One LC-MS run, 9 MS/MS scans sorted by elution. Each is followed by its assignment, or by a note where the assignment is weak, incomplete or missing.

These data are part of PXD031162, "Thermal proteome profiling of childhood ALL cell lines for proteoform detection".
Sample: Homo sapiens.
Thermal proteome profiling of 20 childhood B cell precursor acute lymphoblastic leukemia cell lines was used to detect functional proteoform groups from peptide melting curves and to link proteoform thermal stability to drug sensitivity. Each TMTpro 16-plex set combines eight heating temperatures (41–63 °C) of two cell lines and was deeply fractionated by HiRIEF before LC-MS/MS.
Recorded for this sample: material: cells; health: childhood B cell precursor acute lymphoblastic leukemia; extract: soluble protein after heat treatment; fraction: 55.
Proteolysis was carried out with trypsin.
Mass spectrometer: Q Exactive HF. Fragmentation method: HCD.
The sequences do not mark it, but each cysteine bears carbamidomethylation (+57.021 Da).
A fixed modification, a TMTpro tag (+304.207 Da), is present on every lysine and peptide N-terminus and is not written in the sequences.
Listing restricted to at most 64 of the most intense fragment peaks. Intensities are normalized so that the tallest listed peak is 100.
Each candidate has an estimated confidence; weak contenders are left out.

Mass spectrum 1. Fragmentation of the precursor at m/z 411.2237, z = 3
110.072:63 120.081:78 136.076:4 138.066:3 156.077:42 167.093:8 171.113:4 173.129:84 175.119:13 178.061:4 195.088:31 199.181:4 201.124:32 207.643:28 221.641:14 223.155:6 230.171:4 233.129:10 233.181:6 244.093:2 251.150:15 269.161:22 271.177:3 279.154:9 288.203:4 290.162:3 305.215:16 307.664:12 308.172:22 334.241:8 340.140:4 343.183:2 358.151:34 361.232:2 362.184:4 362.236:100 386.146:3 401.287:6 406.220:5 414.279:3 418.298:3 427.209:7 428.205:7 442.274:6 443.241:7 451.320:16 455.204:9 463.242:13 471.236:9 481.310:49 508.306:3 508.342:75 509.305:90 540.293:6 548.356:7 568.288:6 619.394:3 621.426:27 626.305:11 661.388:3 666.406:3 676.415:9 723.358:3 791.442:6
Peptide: GFPYGHLH (very high, 99%)
Peak annotations: 156.077 is y1+, 269.161 is y2+, 406.220 is y3+, 463.242 is y4+, 626.305 is y5+, 723.358 is y6+, 362.184 is y6++, 362.236 is b1+, 509.305 is b2+, 138.066 is y1-H2O+, 251.150 is y2-H2O+, 334.241 is a1+, 481.310 is a2+, 167.093 is int(GH-CO), 195.088 is int(GH), 308.172 is int(GHL), 358.151 is int(YGH), 455.204 is int(PYGH), 471.236 is int(YGHL), 568.288 is int(PYGHL), 110.072 is H immonium, 120.081 is F immonium, 136.076 is Y immonium, 305.215 is whole tag

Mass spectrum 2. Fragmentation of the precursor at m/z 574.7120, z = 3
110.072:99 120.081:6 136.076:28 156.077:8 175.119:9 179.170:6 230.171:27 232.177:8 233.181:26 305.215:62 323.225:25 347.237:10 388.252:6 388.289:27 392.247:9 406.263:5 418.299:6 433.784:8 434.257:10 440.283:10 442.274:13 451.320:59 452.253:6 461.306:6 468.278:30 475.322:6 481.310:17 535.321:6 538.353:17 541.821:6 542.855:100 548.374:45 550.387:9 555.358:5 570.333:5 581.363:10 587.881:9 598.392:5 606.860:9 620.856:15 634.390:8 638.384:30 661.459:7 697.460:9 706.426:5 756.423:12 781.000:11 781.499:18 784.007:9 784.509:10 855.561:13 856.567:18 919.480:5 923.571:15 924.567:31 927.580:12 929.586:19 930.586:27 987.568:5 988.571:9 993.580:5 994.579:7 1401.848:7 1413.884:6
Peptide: EKPPLPK picked at isotope +1 (moderate, 70%)
Peak annotations: 451.320 is y1+, 548.374 is y2+, 661.459 is y3+, 855.561 is y5+, 434.257 is b1+, 433.784 is b2++, 406.263 is a1+, 305.215 is whole tag, 856.567 is y5+ 13C

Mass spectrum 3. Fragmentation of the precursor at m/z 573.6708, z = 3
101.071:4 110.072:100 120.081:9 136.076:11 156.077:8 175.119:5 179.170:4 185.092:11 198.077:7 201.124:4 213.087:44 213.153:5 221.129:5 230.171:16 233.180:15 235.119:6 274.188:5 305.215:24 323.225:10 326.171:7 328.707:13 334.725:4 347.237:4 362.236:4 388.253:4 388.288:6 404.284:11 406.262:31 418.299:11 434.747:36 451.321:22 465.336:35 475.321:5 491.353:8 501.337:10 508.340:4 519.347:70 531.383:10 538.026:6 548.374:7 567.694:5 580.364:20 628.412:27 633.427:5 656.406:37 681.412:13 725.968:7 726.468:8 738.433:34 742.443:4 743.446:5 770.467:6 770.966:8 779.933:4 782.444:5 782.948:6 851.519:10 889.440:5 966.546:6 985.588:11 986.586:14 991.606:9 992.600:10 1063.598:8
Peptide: no reliable match

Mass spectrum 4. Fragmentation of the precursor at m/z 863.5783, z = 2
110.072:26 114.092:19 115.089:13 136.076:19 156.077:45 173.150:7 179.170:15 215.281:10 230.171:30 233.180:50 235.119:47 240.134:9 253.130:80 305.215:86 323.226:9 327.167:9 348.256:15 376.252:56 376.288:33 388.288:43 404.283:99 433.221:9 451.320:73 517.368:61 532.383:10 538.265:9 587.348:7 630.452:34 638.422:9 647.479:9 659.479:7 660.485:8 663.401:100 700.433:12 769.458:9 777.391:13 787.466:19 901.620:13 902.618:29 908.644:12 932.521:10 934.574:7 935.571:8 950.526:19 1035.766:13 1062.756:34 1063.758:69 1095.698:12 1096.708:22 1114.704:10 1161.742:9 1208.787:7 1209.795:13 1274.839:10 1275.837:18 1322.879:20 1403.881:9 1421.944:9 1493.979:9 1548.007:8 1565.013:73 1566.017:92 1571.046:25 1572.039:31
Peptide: VILKPDK picked at isotope +1 (high, 95%)
Peak annotations: 451.320 is y1+, 663.401 is y3+, 1095.698 is y4+, 1208.787 is y5+, 404.283 is b1+, 517.368 is b2+, 630.452 is b3+, 1062.756 is b4+, 1274.839 is b6+, 376.288 is a1+, 659.479 is int(ILK), 305.215 is whole tag, 660.485 is int(ILK) 13C, 1063.758 is b4+ 13C, 1096.708 is y4+ 13C, 1209.795 is y5+ 13C, 1275.837 is b6+ 13C

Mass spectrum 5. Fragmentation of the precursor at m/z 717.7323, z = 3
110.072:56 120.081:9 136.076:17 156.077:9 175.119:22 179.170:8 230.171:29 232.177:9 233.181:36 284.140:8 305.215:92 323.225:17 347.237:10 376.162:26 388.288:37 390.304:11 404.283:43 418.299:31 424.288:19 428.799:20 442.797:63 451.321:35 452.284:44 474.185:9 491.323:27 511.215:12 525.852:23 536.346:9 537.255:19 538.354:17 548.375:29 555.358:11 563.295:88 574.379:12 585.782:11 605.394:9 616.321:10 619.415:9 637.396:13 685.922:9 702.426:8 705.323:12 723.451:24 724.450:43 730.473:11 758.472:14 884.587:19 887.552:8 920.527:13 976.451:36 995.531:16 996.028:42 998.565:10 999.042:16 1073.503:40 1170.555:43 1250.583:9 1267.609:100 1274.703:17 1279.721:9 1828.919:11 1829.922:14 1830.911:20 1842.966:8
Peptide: FKPPPPNSDIGW[Dioxidation]R (high, 90%)
Peak annotations: 175.119 is y1+, 563.295 is y4+, 976.451 is y8+, 1073.503 is y9+, 537.255 is y9++, 1170.555 is y10+, 585.782 is y10++, 1267.609 is y11+, 452.284 is b1+, 884.587 is b2+, 442.797 is b2++, 491.323 is b3++, 376.162 is y2-NH3+, 1250.583 is y11-NH3+, 424.288 is a1+, 511.215 is int(PPNSD), 120.081 is F immonium, 305.215 is whole tag

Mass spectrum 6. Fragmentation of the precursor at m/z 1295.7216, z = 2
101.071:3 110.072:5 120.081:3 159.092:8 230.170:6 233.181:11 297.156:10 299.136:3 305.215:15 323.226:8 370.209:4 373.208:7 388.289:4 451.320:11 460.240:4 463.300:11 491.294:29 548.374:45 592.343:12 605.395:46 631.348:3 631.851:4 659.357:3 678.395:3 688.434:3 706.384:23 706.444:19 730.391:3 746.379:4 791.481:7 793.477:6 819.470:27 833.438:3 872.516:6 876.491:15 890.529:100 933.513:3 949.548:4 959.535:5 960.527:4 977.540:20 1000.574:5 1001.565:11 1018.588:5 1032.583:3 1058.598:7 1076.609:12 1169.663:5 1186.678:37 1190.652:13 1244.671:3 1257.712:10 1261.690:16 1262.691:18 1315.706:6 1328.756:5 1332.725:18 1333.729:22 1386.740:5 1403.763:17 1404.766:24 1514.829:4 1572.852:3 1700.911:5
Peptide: WTNLGTVNAAAPAQPSTGPK picked at isotope +1 (very high, 99%)
Peak annotations: 451.320 is y1+, 548.374 is y2+, 605.395 is y3+, 706.444 is y4+, 793.477 is y5+, 890.529 is y6+, 1018.588 is y7+, 1186.678 is y9+, 1257.712 is y10+, 1328.756 is y11+, 491.294 is b1+, 592.343 is b2+, 706.384 is b3+, 819.470 is b4+, 876.491 is b5+, 977.540 is b6+, 1076.609 is b7+, 1190.652 is b8+, 1261.690 is b9+, 1332.725 is b10+, 1403.763 is b11+, 688.434 is y4-H2O+, 872.516 is y6-H2O+, 1000.574 is y7-H2O+, 1001.565 is y7-NH3+, 959.535 is b6-H2O+, 1058.598 is b7-H2O+, 1244.671 is b9-NH3+, 1315.706 is b10-NH3+, 1386.740 is b11-NH3+, 463.300 is a1+, 678.395 is a3+, 791.481 is a4+, 949.548 is a6+, 297.156 is int(PAQ), 101.071 is Q immonium, 159.092 is W immonium, 305.215 is whole tag, 1262.691 is b9+ 13C, 1333.729 is b10+ 13C, 1404.766 is b11+ 13C

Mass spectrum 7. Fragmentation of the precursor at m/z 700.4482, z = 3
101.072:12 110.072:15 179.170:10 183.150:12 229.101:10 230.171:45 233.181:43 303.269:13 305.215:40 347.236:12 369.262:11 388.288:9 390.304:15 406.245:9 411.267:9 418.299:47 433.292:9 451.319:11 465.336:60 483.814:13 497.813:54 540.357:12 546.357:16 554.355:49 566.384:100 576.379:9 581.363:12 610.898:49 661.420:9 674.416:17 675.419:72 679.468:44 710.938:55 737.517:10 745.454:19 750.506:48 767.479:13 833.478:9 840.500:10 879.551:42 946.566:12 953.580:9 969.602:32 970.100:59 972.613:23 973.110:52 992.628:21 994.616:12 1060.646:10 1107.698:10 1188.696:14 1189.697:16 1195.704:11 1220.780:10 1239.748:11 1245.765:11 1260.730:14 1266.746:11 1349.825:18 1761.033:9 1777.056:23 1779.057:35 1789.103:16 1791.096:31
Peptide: no peptide assigned

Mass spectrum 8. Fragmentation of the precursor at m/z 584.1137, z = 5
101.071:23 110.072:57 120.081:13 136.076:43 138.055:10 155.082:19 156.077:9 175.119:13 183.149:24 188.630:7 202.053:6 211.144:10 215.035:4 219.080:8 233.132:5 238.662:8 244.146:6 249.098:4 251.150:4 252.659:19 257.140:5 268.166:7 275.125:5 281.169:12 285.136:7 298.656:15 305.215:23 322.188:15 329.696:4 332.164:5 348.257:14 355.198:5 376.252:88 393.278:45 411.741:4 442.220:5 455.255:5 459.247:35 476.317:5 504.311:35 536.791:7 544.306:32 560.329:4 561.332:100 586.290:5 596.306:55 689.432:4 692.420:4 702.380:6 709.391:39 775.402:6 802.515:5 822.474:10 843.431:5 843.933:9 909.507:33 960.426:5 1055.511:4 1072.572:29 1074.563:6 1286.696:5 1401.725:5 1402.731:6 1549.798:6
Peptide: AQGPLAM[Oxidation]LQHFDTIYSILHHFR picked at isotope +1 (very high, 98%)
Peak annotations: 175.119 is y1+, 322.188 is y2+, 459.247 is y3+, 596.306 is y4+, 298.656 is y4++, 709.391 is y5+, 355.198 is y5++, 822.474 is y6+, 411.741 is y6++, 909.507 is y7+, 455.255 is y7++, 1072.572 is y8+, 536.791 is y8++, 1286.696 is y10+, 1401.725 is y11+, 843.431 is y13++, 376.252 is b1+, 504.311 is b2+, 561.332 is b3+, 442.220 is y3-NH3+, 544.306 is b3-NH3+, 348.257 is a1+, 476.317 is a2+, 155.082 is int(GP), 183.149 is int(PL-CO), 211.144 is int(PL), 219.080 is int(AM[Oxidation]), 251.150 is int(LH), 257.140 is int(HF-CO), 268.166 is int(GPL), 275.125 is int(HH), 285.136 is int(HF), 332.164 is int(LAM[Oxidation]), 101.071 is Q immonium, 110.072 is H immonium, 120.081 is F immonium, 136.076 is Y immonium, 305.215 is whole tag, 843.933 is y13++ 13C, 1402.731 is y11+ 13C

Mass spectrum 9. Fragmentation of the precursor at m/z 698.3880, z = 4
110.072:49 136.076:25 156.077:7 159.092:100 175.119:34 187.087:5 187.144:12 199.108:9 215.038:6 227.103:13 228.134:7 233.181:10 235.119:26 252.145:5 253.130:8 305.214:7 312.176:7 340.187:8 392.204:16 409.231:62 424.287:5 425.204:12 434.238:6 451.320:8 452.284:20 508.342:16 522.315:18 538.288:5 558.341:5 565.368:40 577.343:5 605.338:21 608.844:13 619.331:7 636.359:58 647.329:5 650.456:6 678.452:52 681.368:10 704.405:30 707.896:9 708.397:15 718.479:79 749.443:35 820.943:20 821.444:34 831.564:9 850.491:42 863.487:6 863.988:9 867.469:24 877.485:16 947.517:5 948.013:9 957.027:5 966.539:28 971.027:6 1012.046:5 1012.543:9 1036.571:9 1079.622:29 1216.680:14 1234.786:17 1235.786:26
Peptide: GGWVYVLHPTPELWTLNLPHR picked at isotope +1 (very high, 99%)
Peak annotations: 175.119 is y1+, 312.176 is y2+, 409.231 is y3+, 522.315 is y4+, 636.359 is y5+, 749.443 is y6+, 850.491 is y7+, 1036.571 is y8+, 605.338 is b3+, 704.405 is b4+, 867.469 is b5+, 966.539 is b6+, 1079.622 is b7+, 1216.680 is b8+, 608.844 is b8++, 707.896 is b10++, 820.943 is b12++, 877.485 is b13++, 392.204 is y3-NH3+, 619.331 is y5-NH3+, 1012.046 is b15-H2O++, 577.343 is a3+, 199.108 is int(PT), 227.103 is int(PE), 228.134 is int(LN), 235.119 is int(HP), 340.187 is int(PEL), 425.204 is int(PTPE), 538.288 is int(PTPEL), 110.072 is H immonium, 136.076 is Y immonium, 159.092 is W immonium, 305.214 is whole tag, 708.397 is b10++ 13C, 821.444 is b12++ 13C, 1012.543 is b15-H2O++ 13C